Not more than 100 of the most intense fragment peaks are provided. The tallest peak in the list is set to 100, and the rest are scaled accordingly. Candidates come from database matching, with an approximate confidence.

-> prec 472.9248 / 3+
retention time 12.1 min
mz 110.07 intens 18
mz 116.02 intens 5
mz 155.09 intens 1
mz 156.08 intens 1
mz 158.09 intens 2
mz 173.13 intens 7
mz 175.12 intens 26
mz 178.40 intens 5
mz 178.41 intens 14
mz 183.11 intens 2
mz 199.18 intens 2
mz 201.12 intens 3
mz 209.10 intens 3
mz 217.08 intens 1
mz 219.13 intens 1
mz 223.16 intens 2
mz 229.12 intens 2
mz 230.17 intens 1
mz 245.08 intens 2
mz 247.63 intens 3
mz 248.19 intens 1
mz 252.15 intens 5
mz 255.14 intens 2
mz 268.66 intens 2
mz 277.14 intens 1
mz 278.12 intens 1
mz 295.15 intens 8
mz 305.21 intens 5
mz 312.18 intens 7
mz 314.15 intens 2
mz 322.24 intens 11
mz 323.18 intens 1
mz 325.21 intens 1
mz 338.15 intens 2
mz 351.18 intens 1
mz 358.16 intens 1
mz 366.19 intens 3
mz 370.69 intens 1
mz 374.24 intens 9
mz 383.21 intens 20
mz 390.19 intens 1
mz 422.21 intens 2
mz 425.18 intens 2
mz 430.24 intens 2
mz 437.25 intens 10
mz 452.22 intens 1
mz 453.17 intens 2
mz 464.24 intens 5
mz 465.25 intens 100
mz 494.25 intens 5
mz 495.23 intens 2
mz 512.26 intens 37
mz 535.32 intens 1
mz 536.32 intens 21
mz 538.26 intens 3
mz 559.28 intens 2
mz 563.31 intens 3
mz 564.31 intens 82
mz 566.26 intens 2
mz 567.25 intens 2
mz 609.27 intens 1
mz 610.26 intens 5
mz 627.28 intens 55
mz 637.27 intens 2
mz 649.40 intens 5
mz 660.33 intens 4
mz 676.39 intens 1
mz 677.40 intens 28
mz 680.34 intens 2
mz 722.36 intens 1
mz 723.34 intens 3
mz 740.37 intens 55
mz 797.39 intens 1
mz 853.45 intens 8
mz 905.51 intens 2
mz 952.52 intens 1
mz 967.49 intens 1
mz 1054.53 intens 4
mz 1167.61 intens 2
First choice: [TMTpro]-C[Carbamidomethyl]VIIDEAHR
Assignment confidence: secure, 99%
Mods: a TMTpro tag on the N-terminus and carbamidomethylation on C1
Formula: C54[13C]7H102N16[15N]2O18S
Bond coverage: 8 of 8
Order taken from the database: none
Peaks accounted for: 465.25 -> b1, 564.31 -> b2, 627.28 -> y5, 740.37 -> y6, 512.26 -> y4, 677.40 -> b3, 175.12 -> y1, 536.32 -> a2, 383.21 -> y3, 110.07 -> H immonium, 437.25 -> a1, 853.45 -> y7, 295.15 -> y2-NH3, 312.18 -> y2, 494.25 -> y4-H2O, 610.26 -> y5-NH3, 305.21 -> cleaved tag, 649.40 -> a3, 366.19 -> y3-NH3, 247.63 -> y4-H2O^2+, 209.10 -> internal AH, 723.34 -> y6-NH3, 201.12 -> internal ID-CO, 229.12 -> internal ID, 314.15 -> y5^2+, 158.09 -> y1-NH3, 453.17 -> internal DEAH, 245.08 -> internal DE, 495.23 -> y4-NH3, 905.51 -> b5, 338.15 -> internal EAH, 609.27 -> y5-H2O, 370.69 -> y6^2+, 722.36 -> y6-H2O, 217.08 -> internal DE-CO, 952.52 -> y8, 358.16 -> internal IDE

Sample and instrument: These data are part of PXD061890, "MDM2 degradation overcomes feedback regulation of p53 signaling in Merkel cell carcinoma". Source species: Homo sapiens. Digested with trypsin. Fragment spectra were generated by HCD and measured on Orbitrap Fusion Lumos.